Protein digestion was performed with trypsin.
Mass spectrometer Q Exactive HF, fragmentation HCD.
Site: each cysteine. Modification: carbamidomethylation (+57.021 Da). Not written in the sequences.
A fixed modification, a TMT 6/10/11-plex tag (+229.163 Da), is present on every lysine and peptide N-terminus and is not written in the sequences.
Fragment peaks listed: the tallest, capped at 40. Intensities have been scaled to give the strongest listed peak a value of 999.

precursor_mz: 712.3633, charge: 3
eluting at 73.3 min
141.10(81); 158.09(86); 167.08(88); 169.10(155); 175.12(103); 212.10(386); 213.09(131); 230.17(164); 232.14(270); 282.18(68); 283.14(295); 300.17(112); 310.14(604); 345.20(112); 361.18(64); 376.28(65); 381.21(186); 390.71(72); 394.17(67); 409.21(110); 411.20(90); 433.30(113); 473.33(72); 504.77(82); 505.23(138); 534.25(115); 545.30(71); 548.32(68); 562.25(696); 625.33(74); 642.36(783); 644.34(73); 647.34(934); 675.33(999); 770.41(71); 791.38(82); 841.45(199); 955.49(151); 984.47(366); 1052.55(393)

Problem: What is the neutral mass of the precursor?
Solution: Evaluating 3 × (m/z − 1.00728) gives 2134.068 Da.

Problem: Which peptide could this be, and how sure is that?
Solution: DCGLPPDVPNAQPALEGR, very strong

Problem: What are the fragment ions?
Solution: y1 at 175.12; y2 at 232.14; y3 at 361.18; y5 at 545.30; y6 at 642.36; y7 at 770.41; y8 at 841.45; y9 at 955.49; y10 at 1052.55; b1 at 345.20; b2 at 505.23; b3 at 562.25; b4 at 675.33; b7 at 984.47; y1-17 at 158.09; y6-17 at 625.33; a3 at 534.25; a4 at 647.34; int PA-28 at 141.10; int PA at 169.10; int PN at 212.10; int PD at 213.09; int PAL at 282.18; int PNA at 283.14; int PPD at 310.14; int PPDV at 409.21; int PNAQ at 411.20; tag ion at 230.17

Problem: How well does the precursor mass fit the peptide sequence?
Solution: The mass error is 0.0 ppm, as the calculated m/z is 712.3633.

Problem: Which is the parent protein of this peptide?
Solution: Complement decay-accelerating factor (CD55, P08174), residues 35 to 52.

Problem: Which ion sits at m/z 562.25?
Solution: m/z 562.25 is labelled b3, which refers to the first 3 residues (DCG), charge 1+.

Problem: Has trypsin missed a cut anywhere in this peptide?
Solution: The peptide contains none.